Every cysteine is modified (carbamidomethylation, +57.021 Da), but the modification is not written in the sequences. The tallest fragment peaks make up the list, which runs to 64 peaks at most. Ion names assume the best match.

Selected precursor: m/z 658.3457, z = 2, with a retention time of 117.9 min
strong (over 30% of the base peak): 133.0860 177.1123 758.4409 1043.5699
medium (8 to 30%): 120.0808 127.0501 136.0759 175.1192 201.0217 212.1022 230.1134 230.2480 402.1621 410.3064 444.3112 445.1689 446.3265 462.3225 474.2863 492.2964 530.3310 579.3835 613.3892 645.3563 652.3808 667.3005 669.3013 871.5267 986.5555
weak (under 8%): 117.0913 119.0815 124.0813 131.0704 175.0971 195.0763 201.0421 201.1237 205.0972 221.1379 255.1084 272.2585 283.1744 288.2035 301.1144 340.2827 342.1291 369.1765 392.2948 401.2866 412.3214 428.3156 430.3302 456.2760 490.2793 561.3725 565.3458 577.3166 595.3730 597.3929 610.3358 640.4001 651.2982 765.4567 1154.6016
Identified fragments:
| m/z | ion |
|---|---|
| 1043.5699 | y9 |
| 758.4409 | y6 |
| 645.3563 | y5 |
| 871.5267 | y7 |
| 530.3310 | y4 |
| 175.1192 | y1 |
| 986.5555 | y8 |
| 445.1689 | b4 |
| 255.1084 | b2-H2O |
| 301.1144 | internal QGD |
| 288.2035 | y2 |
| 401.2866 | y3 |
| 1154.6016 | y10-NH3 |
| 577.3166 | y10-H2O^2 |
Proposed peptide: [Carbamyl]-TQGDILDEILR
Conf.: fairly confident
Modifications: carbamylation on the N-terminus; Formula: C55H94N16O21; Precursor error: -0.8 ppm; Matched intensity: 28%; Cleavages seen: 9 of 10; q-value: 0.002; Neutral mass: 1314.677 Da

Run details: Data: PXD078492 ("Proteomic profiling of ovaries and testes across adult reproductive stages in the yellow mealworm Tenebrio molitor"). Sample from Tenebrio molitor. Experimental condition: material: ovary; time: 1 days post-eclosion. The digesting enzyme was trypsin. Instrument: Q Exactive HF; fragmentation: HCD.